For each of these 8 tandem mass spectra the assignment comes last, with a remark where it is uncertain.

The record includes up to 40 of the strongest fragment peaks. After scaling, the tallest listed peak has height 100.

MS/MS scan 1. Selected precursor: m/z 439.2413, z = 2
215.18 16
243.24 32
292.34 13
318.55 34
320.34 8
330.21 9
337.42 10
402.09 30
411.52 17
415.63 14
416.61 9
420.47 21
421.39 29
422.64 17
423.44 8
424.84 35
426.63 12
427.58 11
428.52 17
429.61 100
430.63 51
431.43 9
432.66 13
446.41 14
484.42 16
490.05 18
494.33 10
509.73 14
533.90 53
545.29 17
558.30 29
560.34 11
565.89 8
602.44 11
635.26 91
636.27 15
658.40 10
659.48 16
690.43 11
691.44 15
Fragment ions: no assignments
Plausible peptides: unknown

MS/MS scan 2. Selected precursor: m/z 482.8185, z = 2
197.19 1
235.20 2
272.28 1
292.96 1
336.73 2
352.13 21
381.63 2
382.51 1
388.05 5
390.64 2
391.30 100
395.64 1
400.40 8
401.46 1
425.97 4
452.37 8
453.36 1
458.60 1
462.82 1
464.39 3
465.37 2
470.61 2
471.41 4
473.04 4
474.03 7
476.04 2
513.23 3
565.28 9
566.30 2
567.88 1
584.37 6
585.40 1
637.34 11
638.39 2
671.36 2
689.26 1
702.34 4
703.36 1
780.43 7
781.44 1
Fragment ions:
- 400.40: y3
- 401.46: y3 13C
- 471.41: y4
- 474.03: parent-H2O(2+)
- 565.28: b6
- 566.30: b6 13C
- 584.37: y5
- 585.40: y5 13C
- 780.43: y7
- 781.44: y7 13C
Plausible peptides: {"AIPVIAKPR": 0.90}
Molecular formula: C45H81N13O10 | Monoisotopic mass: 963.6229 Da | Mass error: -0.5 ppm | Explained intensity: 19% | Bond coverage: 4 of 8

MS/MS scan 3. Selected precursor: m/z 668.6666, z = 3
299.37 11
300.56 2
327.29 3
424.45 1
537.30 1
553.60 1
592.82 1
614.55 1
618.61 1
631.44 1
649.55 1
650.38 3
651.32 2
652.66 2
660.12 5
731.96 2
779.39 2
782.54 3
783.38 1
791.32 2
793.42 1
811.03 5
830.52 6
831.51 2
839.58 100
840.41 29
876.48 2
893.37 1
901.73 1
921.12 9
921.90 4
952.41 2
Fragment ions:
- 299.37: a2
- 327.29: b2
- 650.38: y5
- 779.39: y6
- 811.03: y14(2+)
- 830.52: y15-H2O(2+)
- 839.58: y15(2+)
Plausible peptides: {"YYGGTEVVDKIELLC[Methylthio]QK": 0.99}
Molecular formula: C89H142N20O28S2 | Monoisotopic mass: 2002.9744 Da | Mass error: +1.8 ppm | Explained intensity: 62% | Bond coverage: 4 of 16

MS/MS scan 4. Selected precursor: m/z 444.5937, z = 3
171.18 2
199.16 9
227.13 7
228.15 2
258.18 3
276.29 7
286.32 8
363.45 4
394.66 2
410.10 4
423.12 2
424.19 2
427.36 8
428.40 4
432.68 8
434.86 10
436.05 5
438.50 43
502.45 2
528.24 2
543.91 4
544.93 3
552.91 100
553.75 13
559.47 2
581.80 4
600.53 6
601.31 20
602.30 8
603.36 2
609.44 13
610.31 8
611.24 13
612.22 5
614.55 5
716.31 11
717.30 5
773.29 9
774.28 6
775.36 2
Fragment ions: no assignments
Plausible peptides: no reliable match

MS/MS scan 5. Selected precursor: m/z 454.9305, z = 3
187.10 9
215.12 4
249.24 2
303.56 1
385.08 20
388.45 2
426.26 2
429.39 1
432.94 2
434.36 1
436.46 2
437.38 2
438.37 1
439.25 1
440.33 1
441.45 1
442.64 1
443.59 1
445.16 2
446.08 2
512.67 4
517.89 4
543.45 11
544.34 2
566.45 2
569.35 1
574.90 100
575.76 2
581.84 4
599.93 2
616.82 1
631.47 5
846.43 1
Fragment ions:
- 187.10: a2
- 215.12: b2
- 517.89: y8(2+)
- 574.90: y9(2+)
- 631.47: y10(2+)
Plausible peptides: {"TINYLQVLDRK": 0.85}
Molecular formula: C61H103N17O18 | Monoisotopic mass: 1361.7667 Da | Mass error: +2.2 ppm | Explained intensity: 62% | Bond coverage: 3 of 10

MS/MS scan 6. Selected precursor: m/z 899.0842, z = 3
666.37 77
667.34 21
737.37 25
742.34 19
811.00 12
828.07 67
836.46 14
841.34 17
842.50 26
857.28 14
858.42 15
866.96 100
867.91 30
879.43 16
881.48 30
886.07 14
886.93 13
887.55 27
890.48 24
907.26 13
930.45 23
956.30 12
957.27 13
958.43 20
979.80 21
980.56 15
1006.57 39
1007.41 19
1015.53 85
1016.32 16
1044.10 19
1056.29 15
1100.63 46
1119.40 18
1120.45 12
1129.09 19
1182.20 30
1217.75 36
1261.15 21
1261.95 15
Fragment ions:
- 666.37: y6
- 667.34: y6 13C
- 737.37: y7
- 836.46: y8
- 886.07: b16-H2O(2+)
- 890.48: y9-NH3 or a7
- 930.45: b17(2+)
- 979.80: b18(2+)
- 1006.57: y10
- 1007.41: y10 13C
- 1015.53: b19(2+)
- 1044.10: b20(2+)
- 1100.63: b21(2+)
- 1182.20: b22(2+)
- 1217.75: b23(2+)
- 1261.15: b24(2+)
Plausible peptides: {"DKYC[Methylthio]TFNDDIQGTAAVAVAGLYASR": 0.90}
Molecular formula: C116H179N31O39S2 | Monoisotopic mass: 2694.2418 Da | Mass error: -4.1 ppm | Explained intensity: 48% | Bond coverage: 9 of 24

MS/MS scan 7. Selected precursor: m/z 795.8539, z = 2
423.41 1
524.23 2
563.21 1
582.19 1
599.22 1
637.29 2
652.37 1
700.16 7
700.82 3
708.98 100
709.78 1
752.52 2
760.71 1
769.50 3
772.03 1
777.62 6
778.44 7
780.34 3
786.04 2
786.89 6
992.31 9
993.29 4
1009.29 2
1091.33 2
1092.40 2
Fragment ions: no assignments
Plausible peptides: no confident match

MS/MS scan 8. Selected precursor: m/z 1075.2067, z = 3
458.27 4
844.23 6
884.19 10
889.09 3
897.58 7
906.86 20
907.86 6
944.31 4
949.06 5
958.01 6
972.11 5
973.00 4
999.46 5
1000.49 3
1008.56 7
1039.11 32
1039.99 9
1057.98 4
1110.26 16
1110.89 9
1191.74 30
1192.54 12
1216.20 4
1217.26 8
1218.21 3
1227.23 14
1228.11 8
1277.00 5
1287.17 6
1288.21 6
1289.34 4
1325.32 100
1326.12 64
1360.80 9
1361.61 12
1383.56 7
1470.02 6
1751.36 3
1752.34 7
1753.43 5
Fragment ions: no assignments
Plausible peptides: unassigned

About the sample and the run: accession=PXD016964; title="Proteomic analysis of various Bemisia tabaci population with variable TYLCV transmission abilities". Species of origin: Bemisia tabaci. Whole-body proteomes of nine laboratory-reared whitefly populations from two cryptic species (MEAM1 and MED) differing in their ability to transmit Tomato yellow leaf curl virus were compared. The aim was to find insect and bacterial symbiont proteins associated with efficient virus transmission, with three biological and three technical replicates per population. Recorded for this sample: material: whole adult insects; medium: cotton seedlings. Protein cleavage by trypsin. Data acquired on LTQ Orbitrap Velos. Fragment m/z values are accurate only to about 0.5.